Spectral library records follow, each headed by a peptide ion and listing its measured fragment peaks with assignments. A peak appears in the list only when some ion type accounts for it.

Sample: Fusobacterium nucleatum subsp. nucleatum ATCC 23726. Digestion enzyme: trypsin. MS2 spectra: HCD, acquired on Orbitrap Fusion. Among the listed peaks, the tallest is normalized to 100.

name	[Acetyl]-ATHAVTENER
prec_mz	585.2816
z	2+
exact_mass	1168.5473
110.072|36.4 immonium H;158.093|2.6 y1-NH3;175.121|16.4 y1;181.109|5.8 internal HA-CO;187.109|6.1 a2;
197.094|17.5 b2-H2O;209.105|16.7 internal HA;215.103|2.9 b2;239.116|9.9 internal TH;304.159|2.7 y2;
316.144|8.0 y5-NH3^2;334.155|20.4 b3-H2O;352.166|15.2 b3;401.188|4.2 y7-NH3^2;405.194|7.8 b4-H2O;
418.210|11.2 y3;423.203|15.4 b4;469.235|2.7 y8-H2O^2;478.237|43.5 y8^2;520.244|2.5 y9-NH3^2;
522.272|4.9 b5;528.763|7.1 y9^2;547.255|6.0 y4;576.281|5.7 prec-H2O^2;648.299|42.0 y5;
747.365|68.5 y6;801.391|3.2 y7-NH3;818.403|100.0 y7;937.440|2.7 y8-H2O;955.461|40.2 y8
ID confidence: 0.85

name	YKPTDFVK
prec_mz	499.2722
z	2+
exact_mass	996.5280
120.080|3.5 immonium F;129.102|100.0 y1-H2O;130.085|3.2 y1-NH3;136.075|14.7 immonium Y;147.112|6.5 y1;
246.181|2.9 y2;275.139|5.0 b2-NH3;292.166|6.2 b2;296.125|2.8 internal PTD-H2O;314.135|16.9 internal PTD;
353.693|3.8 y6^2;362.173|1.1 internal DFV;364.151|2.7 internal TDF;393.250|6.7 y3;409.224|1.1 y7-NH3^2;
417.738|1.8 y7^2;461.203|23.1 internal PTDF;508.277|4.3 y4;560.273|8.6 internal PTDFV;591.316|1.1 y5-H2O;
609.324|5.5 y5;688.366|3.6 y6-H2O;706.378|49.4 y6
ID confidence: 0.99

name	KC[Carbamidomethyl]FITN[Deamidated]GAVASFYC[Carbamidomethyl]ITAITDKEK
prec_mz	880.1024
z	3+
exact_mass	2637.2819
258.144|9.5 y2-H2O;276.155|9.5 y2;280.111|6.8 internal C[Carbamidomethyl]F-CO;289.133|8.8 b2;308.105|11.5 internal C[Carbamidomethyl]F;
324.101|14.1 internal YC[Carbamidomethyl];357.160|8.1 internal C[Carbamidomethyl]IT-H2O;375.169|7.8 internal C[Carbamidomethyl]IT;404.250|27.6 y3;421.191|9.1 internal C[Carbamidomethyl]FI;
436.202|6.3 b3;446.211|7.5 internal C[Carbamidomethyl]ITA;447.213|9.7 b8^2;474.221|10.3 internal TDKE;496.748|7.8 b9^2;
519.275|20.8 y4;532.267|8.1 b10^2;549.284|14.8 b4;566.776|7.3 b11-H2O^2;602.307|7.0 y5-H2O;
620.327|49.2 y5;640.314|6.0 b12-H2O^2;650.333|10.0 b5;733.411|35.0 y6;765.359|14.8 b6;
804.447|43.6 y7;822.386|11.3 b7;875.408|6.4 b8-H2O;876.409|6.5 b8-NH3;887.485|6.1 y8-H2O;
893.422|58.8 b8;905.499|100.0 y8;992.491|28.3 b9;1018.581|45.5 y9;1063.531|21.2 b10;
1132.553|32.0 b11-H2O;1150.564|24.9 b11;1178.614|54.0 y10;1279.613|6.9 b12-H2O;1297.628|25.6 b12;
1341.680|33.3 y11;1460.700|9.9 b13;1488.756|9.5 y12;1575.785|15.0 y13;1646.819|10.3 y14
ID confidence: 0.99